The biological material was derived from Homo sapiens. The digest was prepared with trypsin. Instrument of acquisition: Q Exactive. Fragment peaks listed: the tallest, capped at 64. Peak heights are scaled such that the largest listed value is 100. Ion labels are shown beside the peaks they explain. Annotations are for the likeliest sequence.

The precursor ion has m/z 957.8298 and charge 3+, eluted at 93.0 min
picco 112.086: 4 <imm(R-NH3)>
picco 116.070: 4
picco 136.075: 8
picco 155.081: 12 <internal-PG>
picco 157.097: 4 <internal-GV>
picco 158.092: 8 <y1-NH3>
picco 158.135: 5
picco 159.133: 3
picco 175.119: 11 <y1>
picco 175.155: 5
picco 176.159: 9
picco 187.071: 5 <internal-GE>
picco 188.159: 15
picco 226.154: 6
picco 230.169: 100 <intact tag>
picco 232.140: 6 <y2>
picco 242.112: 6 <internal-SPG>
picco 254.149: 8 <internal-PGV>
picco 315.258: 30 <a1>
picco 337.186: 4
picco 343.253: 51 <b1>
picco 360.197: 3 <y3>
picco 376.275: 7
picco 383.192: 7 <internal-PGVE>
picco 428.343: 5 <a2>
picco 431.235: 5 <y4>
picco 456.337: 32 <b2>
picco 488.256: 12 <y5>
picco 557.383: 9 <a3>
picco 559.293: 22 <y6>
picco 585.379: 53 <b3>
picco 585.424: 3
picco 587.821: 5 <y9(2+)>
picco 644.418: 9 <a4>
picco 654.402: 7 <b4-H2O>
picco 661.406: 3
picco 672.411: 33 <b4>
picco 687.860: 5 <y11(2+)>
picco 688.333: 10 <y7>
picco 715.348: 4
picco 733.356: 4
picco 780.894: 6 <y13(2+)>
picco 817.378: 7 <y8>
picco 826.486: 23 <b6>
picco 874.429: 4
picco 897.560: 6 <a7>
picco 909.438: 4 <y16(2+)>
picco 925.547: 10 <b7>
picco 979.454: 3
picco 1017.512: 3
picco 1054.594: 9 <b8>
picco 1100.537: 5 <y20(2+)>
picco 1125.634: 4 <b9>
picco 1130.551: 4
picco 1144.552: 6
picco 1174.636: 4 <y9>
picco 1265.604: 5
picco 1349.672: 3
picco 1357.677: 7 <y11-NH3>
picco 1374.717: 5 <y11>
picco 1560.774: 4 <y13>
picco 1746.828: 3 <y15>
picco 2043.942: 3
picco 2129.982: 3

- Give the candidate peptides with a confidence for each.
  1. [TMT6plex]-LLESPGVEAGEGEAEK[TMT6plex]EEAGAQGR: very high